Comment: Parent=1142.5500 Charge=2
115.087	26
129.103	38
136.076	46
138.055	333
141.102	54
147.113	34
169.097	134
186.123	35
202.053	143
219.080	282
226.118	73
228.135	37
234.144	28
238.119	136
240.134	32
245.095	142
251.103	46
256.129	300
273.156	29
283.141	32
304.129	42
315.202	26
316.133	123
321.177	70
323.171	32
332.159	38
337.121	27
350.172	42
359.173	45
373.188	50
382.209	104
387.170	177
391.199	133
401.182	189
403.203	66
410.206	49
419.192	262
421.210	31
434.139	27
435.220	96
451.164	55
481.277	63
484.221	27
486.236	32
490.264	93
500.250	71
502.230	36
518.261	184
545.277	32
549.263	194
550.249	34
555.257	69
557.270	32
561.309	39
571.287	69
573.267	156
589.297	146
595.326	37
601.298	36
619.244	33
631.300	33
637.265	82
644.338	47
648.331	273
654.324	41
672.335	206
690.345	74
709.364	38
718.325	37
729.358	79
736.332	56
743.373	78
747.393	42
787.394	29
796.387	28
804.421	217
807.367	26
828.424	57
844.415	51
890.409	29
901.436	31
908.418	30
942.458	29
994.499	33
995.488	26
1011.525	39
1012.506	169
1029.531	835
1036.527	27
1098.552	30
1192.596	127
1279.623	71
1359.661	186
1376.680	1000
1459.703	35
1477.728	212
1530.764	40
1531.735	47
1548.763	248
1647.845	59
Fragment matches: y1 147.113, y2 234.144, y3 321.177, y4 435.220, y5 549.263, y6 648.331, y7 747.393, y8 804.421, y10 1029.531, y11 1192.596, y12 1279.623, y13 1376.680, y14 1477.728, y15 1548.763, y16 1647.845, b2 219.080, b3 316.133, b4 387.170, b6 637.265, b7 736.332, b8 807.367, b9 908.418, y1-H2O 129.103, y6-NH3 631.300, y8-NH3 787.394, y10-H2O 1011.525, y10-NH3 1012.506, y13-NH3 1359.661, y15-H2O 1530.764, y15-NH3 1531.735, b4-CH4SO 323.171, b5-CH4SO 410.206, b6-CH4SO 573.267, b7-CH4SO 672.335, b7-H2O 718.325, b8-CH4SO 743.373, b9-CH4SO 844.415, b9-H2O 890.409, a4 359.173, PA-CO internal 141.102, PA internal 169.097, PQ internal 226.118, PAS-H2O internal 238.119, M(ox)P internal 245.095, SY internal 251.103, PAS internal 256.129, PQG internal 283.141, SYV-H2O internal 332.159, SYV internal 350.172, PQGV internal 382.209, PASY internal 419.192, ASYV internal 421.210, PQGVV internal 481.277, PASYV internal 518.261, PASYVA internal 589.297, Imm-Y 136.076
Assignment: AM(ox)PASYVATPSYPQGVVNNSSK
Estimated probability: 99%
PTMs: oxidation on M2
Theoretical neutral mass: 2283.0841 Da
Precursor mass error: +0.6 ppm
Cleavages seen: 18 of 21
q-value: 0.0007
Residues the ladder does not order: A1-M2, S5-Y6, P13-Q14

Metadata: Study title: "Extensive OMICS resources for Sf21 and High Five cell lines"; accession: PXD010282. Organisms in this study: Spodoptera frugiperda and Trichoplusia ni. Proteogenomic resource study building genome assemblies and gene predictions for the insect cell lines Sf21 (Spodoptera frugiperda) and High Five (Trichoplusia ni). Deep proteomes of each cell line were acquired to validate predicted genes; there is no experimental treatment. The sample: strain: Sf21; material: cells; extract: tryptic peptides, high pH reversed-phase prefractionated; method: MaxQuant Andromeda peak list, HCD FTMS. Digestion protease: trypsin. Processing: isotope clusters collapsed and converted to charge 1; other peaks left as measured.